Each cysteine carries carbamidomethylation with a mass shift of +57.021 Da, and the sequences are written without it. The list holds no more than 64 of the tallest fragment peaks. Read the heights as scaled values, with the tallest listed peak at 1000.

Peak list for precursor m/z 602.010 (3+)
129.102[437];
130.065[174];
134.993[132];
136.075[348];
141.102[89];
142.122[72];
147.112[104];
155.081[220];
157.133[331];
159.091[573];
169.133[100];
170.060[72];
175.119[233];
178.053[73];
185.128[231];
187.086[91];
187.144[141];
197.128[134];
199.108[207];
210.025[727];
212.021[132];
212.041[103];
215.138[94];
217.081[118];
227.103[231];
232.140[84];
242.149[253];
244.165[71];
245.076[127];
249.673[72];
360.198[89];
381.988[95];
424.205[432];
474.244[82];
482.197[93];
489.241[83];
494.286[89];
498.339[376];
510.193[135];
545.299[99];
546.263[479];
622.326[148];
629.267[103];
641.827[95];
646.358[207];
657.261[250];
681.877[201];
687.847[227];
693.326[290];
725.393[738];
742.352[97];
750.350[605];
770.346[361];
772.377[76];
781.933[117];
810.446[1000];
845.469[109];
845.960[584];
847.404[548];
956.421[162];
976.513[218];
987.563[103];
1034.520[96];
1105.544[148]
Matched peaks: {"175.119": "y1 +R", "232.140": "y2 +G", "622.326": "y6", "646.358": "y12^2", "681.877": "y13^2 +A", "725.393": "y14^2 +S", "781.933": "y15^2 +L", "810.446": "y16^2 +G", "845.960": "y17^2 +A", "185.128": "b2 +LA", "242.149": "b3 +G", "489.241": "y9-17^2", "157.133": "a2"}
Best candidate: LAGLSAALLRTDSFVGGR
Probability: 0.99
Other candidates: none in contention
Modifications: none
Formula: C79H134N24O24
Monoisotopic mass: 1803.0003 Da
Intensity explained: 29%
From protein: Succinate-semialdehyde dehydrogenase, mitochondrial (ALDH5A1, P51649)
Species: Homo sapiens
Probable co-eluting peptide: DEAGHFLWPGFGENAR, 3+, precursor 601.61. Ions: b2 245.076, y3 360.198, b5 510.193, y5 546.263, b6 657.261, y6 693.326, y7 750.350, b7 770.346, y8 847.404, b8 956.421

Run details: The study's record names Homo sapiens and Mus musculus. Digestion enzyme: trypsin. Acquisition was done on Q Exactive.